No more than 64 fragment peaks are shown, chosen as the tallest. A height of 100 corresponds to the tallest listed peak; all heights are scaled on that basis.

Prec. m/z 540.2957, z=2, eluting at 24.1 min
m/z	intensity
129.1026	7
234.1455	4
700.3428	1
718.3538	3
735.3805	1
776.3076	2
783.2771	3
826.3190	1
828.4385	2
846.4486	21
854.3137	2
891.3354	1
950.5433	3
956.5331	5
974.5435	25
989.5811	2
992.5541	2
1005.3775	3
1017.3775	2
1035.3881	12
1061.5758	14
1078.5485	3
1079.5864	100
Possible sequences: {"EERVGFKKS": "secure"}
Modified residues: none
Precursor error: -0.2 ppm
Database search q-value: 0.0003
Protein: Leucine-zipper-like transcriptional regulator 1 (LZTR1, Q8N653)
Location: 353-361
Observed mass: 1078.577 Da
Matched peaks: 234.15 y(2) | 950.54 y(8) | 718.35 b(6) | 846.45 b(7) | 974.54 b(8) | 700.34 b(6)-H2O | 828.44 b(7)-H2O | 956.53 b(8)-H2O | 1079.59 precursor

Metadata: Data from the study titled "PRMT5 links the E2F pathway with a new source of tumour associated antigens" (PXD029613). Sample species: Homo sapiens. Sample conditions: strain: HCT116; material: colon cancer cells. The peptides were measured without protease digestion. The experiment used Orbitrap Fusion Lumos as its mass spectrometer.